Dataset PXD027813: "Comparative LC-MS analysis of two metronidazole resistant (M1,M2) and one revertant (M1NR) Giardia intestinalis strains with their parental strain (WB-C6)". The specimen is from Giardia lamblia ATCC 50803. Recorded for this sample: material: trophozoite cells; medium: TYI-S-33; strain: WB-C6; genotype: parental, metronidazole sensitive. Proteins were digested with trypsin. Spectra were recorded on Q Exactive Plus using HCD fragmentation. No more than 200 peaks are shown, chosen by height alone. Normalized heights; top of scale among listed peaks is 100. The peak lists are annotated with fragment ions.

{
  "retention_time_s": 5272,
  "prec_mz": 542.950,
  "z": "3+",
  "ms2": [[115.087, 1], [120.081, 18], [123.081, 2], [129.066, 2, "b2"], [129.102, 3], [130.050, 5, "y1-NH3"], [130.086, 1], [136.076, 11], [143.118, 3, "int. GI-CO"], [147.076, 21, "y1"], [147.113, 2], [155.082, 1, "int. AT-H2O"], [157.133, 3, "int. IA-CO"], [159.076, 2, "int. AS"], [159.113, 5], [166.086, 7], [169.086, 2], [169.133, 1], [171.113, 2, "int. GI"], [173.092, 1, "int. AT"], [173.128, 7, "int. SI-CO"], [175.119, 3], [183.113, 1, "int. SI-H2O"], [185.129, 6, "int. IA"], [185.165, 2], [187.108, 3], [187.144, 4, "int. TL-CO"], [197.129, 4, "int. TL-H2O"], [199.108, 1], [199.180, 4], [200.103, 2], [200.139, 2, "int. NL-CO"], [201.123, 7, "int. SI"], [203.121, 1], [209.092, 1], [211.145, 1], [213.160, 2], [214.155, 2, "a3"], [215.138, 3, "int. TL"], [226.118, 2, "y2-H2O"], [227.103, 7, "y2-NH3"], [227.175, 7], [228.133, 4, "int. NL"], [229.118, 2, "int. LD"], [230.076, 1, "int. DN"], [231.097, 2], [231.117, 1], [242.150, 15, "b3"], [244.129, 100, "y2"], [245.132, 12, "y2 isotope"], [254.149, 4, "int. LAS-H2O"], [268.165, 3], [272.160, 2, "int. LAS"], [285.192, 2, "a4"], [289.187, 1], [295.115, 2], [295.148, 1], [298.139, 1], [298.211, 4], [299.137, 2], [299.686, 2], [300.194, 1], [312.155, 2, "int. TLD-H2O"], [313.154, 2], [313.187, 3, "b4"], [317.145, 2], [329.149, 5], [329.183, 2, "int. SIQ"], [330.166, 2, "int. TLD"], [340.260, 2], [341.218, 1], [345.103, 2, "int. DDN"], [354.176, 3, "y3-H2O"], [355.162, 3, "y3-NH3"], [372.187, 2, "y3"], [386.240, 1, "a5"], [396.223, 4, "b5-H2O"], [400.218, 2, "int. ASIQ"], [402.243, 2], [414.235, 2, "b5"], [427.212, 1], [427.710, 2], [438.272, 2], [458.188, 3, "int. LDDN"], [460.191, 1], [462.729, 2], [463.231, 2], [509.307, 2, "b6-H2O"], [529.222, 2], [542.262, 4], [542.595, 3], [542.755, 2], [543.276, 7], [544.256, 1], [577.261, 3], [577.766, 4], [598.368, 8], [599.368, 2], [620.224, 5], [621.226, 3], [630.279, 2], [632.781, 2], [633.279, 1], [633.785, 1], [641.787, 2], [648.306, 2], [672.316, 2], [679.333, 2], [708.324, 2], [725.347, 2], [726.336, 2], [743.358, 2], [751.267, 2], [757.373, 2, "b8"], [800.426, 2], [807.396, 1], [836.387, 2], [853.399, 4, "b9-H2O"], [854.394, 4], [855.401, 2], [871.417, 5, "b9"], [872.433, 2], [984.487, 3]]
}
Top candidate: AGIATLDDNLASIQPQ
Estimated confidence: 50%
Lower-ranked matches: AGIATLDDNLASLQPQ [50%]
The sequence fits with Ile and with Leu.